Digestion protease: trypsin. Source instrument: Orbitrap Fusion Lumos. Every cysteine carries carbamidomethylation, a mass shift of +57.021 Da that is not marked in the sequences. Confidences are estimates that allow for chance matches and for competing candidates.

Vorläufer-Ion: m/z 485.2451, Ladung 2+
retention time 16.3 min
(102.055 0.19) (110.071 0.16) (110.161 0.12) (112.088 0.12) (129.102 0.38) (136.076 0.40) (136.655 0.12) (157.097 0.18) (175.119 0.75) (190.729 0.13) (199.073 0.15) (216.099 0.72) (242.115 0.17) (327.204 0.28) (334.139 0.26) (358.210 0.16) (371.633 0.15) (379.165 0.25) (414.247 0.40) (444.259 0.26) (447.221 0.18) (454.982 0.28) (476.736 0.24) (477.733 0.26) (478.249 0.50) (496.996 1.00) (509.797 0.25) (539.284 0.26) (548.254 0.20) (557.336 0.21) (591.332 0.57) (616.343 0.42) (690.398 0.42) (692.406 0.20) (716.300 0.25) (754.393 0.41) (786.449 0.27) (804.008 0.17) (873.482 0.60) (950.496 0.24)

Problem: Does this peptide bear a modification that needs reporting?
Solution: Yes. To report: oxidation on M6.

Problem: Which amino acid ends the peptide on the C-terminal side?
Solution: That is arginine (R).

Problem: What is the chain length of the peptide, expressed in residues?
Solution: The peptide is 8 residues long.

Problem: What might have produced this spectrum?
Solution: TNYLVM[Oxidation]GR
Certainty: 99%

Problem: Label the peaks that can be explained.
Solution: [(112.088, "imm. R-NH3"), (136.076, "imm. Y"), (175.119, "y1"), (199.073, "b2-NH3"), (216.099, "b2"), (379.165, "b3"), (414.247, "y4-CH4SO"), (476.736, "precursor-NH3^2"), (478.249, "y4"), (591.332, "y5"), (690.398, "y6-CH4SO"), (754.393, "y6")]

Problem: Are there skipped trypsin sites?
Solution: No site was missed.